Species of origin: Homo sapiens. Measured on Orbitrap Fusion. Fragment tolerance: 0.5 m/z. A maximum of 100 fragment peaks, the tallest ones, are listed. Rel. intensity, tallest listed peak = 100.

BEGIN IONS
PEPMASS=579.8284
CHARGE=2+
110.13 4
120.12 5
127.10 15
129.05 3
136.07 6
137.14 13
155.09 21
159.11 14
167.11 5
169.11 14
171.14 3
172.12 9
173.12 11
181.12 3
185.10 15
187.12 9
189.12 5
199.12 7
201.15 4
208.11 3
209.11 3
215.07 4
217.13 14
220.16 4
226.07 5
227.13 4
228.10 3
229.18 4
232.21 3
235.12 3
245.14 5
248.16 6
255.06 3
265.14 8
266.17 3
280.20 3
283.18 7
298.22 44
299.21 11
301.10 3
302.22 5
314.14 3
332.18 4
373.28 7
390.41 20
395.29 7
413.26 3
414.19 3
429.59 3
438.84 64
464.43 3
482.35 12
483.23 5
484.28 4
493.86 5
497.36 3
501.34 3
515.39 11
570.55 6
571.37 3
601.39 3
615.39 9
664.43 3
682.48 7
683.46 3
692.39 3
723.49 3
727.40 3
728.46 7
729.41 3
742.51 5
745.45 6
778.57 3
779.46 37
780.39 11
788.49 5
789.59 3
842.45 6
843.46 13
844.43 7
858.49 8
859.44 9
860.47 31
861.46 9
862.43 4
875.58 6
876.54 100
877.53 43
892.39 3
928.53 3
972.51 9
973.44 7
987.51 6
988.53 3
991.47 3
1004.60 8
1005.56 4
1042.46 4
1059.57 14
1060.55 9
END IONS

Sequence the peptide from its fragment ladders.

The 2+ precursor at m/z 579.8284 corresponds to a neutral mass of 1157.642 Da.

y ions: C-terminus first, starting mass water plus a proton (19.018):
y(n) 185.10: +166.08 = a gap that this step does not resolve
y(n) 298.22: +113.12 = L/I
y(n) 395.29: +97.07 = P
y(n) 482.35: +87.06 = S
y(n) 682.48: +200.13 = a mass that would fit A + E, or L/I + S, or T + V
y(n) 779.46: +96.98 = P
y(n) 876.54: +97.08 = P
y(n) 1004.60: +128.06 = K/Q
From the last y ion up to MH+: 154.05 = a mass that would fit G + P

b fragments, read from the N-terminus, starting with one proton (1.007):
b2 155.09: +154.08 = a mass that would fit G + P
b3 283.18: +128.09 = K/Q
b(n) 861.46: +578.28 = a gap that this step does not resolve
Between the last b ion and the whole peptide (MH+ - H2O): 279.18 = a gap that this step does not resolve

From these steps alone: [154.08 Da](K/Q)PP[200.13 Da]SPL[166.08 Da]. Leu and Ile weigh the same, so both are written L.

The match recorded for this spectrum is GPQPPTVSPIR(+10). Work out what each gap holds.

- GP: calculated 154.074, observed 154.08
- TV: calculated 200.116, observed 200.13
- R(+10): calculated 166.109, observed 166.08
Its calculated mass is 1157.643 Da, and the precursor gives 1157.642.

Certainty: 99%
What each peak is: 127.10 = a2; 137.14 = b2-H2O; 155.09 = b2; 167.11 = y1-H2O; 185.10 = y1; 255.06 = a3; 265.14 = b3-H2O; 280.20 = y2-H2O; 283.18 = b3; 298.22 = y2; 390.41 = y7++; 395.29 = y3; 438.84 = y8++; 482.35 = y4; 483.23 = y4 isotope; 664.43 = y6-H2O; 682.48 = y6; 683.46 = y6 isotope; 779.46 = y7; 780.39 = y7 isotope; 843.46 = b9-H2O; 858.49 = y8-H2O; 859.44 = y8-NH3; 861.46 = b9; 862.43 = b9 isotope; 876.54 = y8; 877.53 = y8 isotope; 987.51 = y9-NH3; 988.53 = y9-NH3 isotope; 1004.60 = y9; 1005.56 = y9 isotope